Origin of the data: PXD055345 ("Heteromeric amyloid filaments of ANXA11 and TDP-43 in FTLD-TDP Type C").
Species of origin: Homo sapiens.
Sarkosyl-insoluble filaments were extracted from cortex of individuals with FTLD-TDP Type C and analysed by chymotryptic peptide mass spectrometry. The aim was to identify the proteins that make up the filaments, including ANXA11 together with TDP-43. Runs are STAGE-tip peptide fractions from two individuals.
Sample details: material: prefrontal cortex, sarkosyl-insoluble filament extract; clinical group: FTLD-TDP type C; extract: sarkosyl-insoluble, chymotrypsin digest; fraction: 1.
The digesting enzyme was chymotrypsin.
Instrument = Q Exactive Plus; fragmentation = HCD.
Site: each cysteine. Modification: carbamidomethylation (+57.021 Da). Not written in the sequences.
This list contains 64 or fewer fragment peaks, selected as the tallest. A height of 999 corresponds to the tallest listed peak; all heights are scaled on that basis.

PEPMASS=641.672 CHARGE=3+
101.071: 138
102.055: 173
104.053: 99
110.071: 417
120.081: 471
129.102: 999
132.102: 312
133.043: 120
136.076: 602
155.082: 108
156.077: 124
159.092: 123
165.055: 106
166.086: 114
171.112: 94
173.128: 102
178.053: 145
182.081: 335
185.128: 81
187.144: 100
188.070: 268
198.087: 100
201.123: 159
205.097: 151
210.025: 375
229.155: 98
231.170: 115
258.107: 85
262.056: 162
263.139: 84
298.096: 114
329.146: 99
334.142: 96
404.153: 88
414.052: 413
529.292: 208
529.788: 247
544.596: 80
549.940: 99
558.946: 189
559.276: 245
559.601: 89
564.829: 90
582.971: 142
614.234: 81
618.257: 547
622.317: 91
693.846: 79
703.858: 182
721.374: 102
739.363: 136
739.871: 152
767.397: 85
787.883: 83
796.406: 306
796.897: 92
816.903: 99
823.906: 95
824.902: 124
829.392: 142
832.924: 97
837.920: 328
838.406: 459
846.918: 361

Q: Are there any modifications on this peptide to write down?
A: Negative.

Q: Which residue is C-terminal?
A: The residue is leucine or isoleucine (L/I).

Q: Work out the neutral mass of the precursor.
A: It is 1921.994 Da, since (m/z − 1.00728) × 3 gives that value.

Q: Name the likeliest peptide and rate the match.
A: KCDVDIRKDLYANTVL - 0.99

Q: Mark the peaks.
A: 132.102 (y1), 231.170 (y2), 404.153 (b3), 618.257 (b5), 622.317 (b10^2), 703.858 (b11^2), 739.363 (b12^2), 796.406 (b13^2), 846.918 (b14^2), 787.883 (b13-NH3^2), 837.920 (b14-H2O^2), 838.406 (b14-NH3^2), 133.043 (immonium C(cam)), 136.076 (immonium Y), 739.871 (b12^2 M+1)

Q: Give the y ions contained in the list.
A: y1 and y2.

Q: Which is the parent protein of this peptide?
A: Actin, cytoplasmic 2 (ACTG1, P63261), residues 284 to 299 (other genes whose proteins hold it: 2).

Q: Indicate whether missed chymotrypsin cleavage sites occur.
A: 2 skipped, after L10 and Y11.